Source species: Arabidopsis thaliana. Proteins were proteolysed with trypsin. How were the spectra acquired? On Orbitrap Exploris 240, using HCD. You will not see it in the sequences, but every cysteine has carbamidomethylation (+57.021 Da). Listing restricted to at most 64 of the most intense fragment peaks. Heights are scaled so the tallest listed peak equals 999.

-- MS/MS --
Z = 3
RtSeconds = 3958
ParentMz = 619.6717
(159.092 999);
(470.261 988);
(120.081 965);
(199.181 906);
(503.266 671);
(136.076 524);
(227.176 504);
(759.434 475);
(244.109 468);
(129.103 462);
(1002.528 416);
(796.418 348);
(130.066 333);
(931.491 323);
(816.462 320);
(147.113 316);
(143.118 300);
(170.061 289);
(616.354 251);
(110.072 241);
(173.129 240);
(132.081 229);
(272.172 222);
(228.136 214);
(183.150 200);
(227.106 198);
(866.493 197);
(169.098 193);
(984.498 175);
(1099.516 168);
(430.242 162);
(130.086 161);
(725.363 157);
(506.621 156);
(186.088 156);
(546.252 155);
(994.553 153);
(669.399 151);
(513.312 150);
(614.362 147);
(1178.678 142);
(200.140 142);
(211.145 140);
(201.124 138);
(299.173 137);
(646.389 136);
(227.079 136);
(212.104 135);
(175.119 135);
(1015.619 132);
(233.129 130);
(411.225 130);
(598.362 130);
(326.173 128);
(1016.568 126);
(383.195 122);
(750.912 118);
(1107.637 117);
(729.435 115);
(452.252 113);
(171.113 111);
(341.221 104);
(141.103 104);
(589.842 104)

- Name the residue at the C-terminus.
  That is lysine (K).

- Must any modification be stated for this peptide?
  None to report.

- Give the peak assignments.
  147.113  y1+ +K
470.261  y4+ +PPE
598.362  y5+ +K
669.399  y6+ +A
816.462  y7+ +F
931.491  y8+ +D
1002.528  y9+ +A
750.912  y14++
244.109  b2+ +WG
129.103  y1-H2O+
130.086  y1-NH3+
130.066  y2-NH3++
452.252  y4-H2O+
725.363  b7-NH3+
299.173  internal IAN
120.081  Imm-F
159.092  Imm-W

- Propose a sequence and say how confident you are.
  WGISIANIADFAKPPEK
Match confidence: 99%
Other possibilities: none found
Likely interfering peptide: LLNPELAIQHILPCVK [z=3] - b2+ 227.176, b3+ 341.221, y4+ 503.266, y5+ 616.354, y6+ 729.435, y7+ 866.493, y8+ 994.553, y9+ 1107.637, y10+ 1178.678